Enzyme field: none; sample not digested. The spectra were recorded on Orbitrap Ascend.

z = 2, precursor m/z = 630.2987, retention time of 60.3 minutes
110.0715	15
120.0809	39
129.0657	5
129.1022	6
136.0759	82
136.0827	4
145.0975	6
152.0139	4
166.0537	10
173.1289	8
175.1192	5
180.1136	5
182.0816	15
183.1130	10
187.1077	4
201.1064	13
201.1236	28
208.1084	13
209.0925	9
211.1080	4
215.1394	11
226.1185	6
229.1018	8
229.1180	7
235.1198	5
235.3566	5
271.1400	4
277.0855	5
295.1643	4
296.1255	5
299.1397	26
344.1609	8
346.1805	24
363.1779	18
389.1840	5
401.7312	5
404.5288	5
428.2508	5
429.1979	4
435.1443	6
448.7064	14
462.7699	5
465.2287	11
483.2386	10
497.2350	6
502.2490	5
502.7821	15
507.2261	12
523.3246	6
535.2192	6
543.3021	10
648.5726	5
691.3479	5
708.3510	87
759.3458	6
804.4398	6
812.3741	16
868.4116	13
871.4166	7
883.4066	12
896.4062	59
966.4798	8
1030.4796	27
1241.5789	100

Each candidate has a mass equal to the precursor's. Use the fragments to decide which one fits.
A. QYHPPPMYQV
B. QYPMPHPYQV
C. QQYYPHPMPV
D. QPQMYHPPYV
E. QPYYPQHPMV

E.

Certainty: confident, 99%
Fragment assignments: y6 (708.3510), imm. Y (136.0759), b7-18 (896.4062), y3 (346.1805), int. PQH (363.1779), imm. H (110.0715), b7-18^2 (448.7064), b2-18 (208.1084), y4-18 (465.2287), y4 (483.2386), b2-17 (209.0925), y7 (871.4166), b6-18 (759.3458), b4-17 (535.2192), b8-18^2 (497.2350), b2 (226.1185), b3 (389.1840)